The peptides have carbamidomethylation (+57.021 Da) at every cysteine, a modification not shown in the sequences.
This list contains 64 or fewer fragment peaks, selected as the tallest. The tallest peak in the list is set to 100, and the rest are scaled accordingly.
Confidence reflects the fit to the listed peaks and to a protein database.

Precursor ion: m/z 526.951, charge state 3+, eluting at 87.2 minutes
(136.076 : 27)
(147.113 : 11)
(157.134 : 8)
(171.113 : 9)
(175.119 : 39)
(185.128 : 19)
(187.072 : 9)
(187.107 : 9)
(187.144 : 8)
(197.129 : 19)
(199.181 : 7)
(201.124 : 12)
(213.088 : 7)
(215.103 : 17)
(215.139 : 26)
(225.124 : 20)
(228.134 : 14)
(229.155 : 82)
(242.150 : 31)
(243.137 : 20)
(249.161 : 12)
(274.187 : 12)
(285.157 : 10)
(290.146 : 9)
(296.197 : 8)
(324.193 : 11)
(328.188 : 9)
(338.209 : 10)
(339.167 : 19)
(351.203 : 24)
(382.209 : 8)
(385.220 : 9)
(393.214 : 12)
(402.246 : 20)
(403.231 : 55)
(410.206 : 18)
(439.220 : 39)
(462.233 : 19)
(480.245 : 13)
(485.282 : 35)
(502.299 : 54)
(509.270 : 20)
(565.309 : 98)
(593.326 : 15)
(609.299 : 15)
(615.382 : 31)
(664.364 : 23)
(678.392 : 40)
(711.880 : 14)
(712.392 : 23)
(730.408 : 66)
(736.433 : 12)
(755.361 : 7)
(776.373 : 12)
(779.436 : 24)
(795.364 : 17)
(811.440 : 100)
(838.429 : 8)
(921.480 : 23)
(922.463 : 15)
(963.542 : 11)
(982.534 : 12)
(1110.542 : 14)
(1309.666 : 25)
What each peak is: 136.076 is imm Y; 175.119 is y1; 215.139 is a2; 225.124 is b2-H2O; 243.137 is b2; 274.187 is y2; 338.209 is b3-H2O; 385.220 is y3-NH3; 402.246 is y3; 565.309 is y4; 678.392 is y5; 779.436 is y6; 1110.542 is y9
Putative peptide: ELILSDETLYQVR
Conf.: very high, 99%
Modifications: none | Chemical formula: C70H115N17O24 | Share of listed intensity explained: 25% | Bond coverage: 8 of 12

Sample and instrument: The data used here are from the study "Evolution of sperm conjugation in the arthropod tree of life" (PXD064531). Digest: trypsin. The spectra were recorded on Orbitrap Fusion Lumos.